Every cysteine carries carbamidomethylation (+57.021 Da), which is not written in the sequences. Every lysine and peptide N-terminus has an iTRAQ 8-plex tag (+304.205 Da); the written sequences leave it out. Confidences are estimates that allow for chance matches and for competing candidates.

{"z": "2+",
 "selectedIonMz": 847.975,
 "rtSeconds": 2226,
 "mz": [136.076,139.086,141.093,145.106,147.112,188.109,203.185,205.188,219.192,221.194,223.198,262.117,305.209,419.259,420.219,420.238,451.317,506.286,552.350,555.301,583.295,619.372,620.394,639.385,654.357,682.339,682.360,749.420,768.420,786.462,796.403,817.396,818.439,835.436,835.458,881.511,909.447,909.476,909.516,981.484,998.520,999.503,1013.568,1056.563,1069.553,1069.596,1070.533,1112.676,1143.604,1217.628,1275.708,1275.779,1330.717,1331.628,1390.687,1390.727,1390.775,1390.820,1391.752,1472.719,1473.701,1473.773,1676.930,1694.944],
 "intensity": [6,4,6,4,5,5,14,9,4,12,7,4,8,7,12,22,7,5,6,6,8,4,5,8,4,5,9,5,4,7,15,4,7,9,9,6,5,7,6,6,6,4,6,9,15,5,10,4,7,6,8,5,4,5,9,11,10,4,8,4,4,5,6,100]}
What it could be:
- DYVNLFSTK 0.99
Protein match: LIM domain binding 3 (LDB3, A0ABI7WLY9)
Residues: 661-669
Organism: Felis catus
Peaks accounted for: 136.08 -> imm(Y) | 305.21 -> intact tag | 420.24 -> b1 | 451.32 -> y1 | 555.30 -> a2 | 583.30 -> b2 | 682.36 -> b3 | 768.42 -> a4 | 786.46 -> y4 | 796.40 -> b4 | 909.52 -> b5 | 1056.56 -> b6 | 1112.68 -> y7 | 1143.60 -> b7 | 1275.71 -> y8 | 1694.94 -> precursor

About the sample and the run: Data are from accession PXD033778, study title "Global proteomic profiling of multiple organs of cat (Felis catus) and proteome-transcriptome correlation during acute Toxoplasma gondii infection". Biological source: Felis catus. Sample conditions: time: 7 days post-infection. Protein digestion was performed with trypsin. What were the spectra measured on? TripleTOF 5600.